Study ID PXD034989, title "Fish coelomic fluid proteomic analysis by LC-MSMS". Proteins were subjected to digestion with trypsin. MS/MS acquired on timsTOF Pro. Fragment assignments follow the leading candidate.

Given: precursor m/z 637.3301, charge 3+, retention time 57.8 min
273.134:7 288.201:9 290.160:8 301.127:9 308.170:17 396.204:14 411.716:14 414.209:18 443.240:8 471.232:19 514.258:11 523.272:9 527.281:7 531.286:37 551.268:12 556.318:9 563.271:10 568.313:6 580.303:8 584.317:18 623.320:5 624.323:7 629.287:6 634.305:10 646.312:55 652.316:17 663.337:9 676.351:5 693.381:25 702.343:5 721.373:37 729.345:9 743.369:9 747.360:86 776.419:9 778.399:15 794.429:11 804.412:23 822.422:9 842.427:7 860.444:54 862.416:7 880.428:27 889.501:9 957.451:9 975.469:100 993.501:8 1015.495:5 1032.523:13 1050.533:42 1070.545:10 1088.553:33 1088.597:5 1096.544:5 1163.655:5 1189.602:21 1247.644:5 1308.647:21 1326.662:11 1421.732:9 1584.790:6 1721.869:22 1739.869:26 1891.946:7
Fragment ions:
- 273.134: int(HY-CO)
- 288.201: y2
- 290.160: b3-H2O
- 301.127: int(HY)
- 308.170: b3
- 411.716: b7++
- 414.209: int(LHY)
- 443.240: a4
- 471.232: b4
- 514.258: y4-NH3
- 531.286: y4
- 551.268: int(HYLH)
- 556.318: a5
- 584.317: b5
- 629.287: y5-NH3
- 646.312: y5
- 693.381: a6
- 721.373: b6
- 729.345: y6-H2O
- 747.360: y6
- 794.429: a7
- 804.412: b7-H2O
- 822.422: b7
- 842.427: y7-H2O
- 860.444: y7
- 957.451: y8-H2O
- 975.469: y8
- 1032.523: b9-H2O
- 1050.533: b9
- 1070.545: y9-H2O
- 1088.553: y9
- 1189.602: y10
- 1308.647: y11-H2O
- 1326.662: y11
- 1421.732: y12-H2O
- 1584.790: y13-H2O
- 1739.869: y14
Leading candidate: GLHYLHTIDLTDNELR (99%)
Chemical formula: C84H132N24O27
Calculated mass: 1908.9694 Da
Share of listed intensity explained: 76%
Bond coverage: 12 of 15
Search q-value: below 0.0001
Residues whose order the peaks leave open: G1-L2, N13-E14, L15-R16